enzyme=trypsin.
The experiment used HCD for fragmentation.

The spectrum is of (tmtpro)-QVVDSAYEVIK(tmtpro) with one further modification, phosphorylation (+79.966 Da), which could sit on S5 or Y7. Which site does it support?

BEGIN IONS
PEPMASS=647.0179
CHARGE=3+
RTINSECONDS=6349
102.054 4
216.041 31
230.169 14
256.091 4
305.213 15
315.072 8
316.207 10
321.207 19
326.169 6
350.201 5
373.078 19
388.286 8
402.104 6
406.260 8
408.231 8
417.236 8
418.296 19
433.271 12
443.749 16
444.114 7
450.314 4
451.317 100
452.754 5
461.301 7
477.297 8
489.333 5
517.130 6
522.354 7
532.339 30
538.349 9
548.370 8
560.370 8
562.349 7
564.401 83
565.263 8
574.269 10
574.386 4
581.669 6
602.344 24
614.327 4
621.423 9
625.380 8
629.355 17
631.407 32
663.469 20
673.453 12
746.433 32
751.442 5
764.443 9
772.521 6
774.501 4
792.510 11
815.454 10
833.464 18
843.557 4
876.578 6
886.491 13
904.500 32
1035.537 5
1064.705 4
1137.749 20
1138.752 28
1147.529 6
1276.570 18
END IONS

b5 at 833.464, b6 at 904.500 and y5 at 1035.537: consistent with Y7, not with S5. Localized to Y7: (tmtpro)-QVVDSAY(ph)EVIK(tmtpro).

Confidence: near certain
Matched peaks:
mz,ion
451.317,y1
564.401,y2
663.469,y3
792.510,y4
1035.537,y5
433.271,b1
532.339,b2
631.407,b3
746.433,b4
833.464,b5
904.500,b6
1147.529,b7
1276.570,b8
774.501,y4-H2O
815.454,b5-H2O
886.491,b6-H2O
315.072,int AY(ph)
373.078,int Y(ph)E
402.104,int SAY(ph)
444.114,int AY(ph)E
517.130,int DSAY(ph)
102.054,imm E
216.041,imm Y(ph)
305.213,intact tag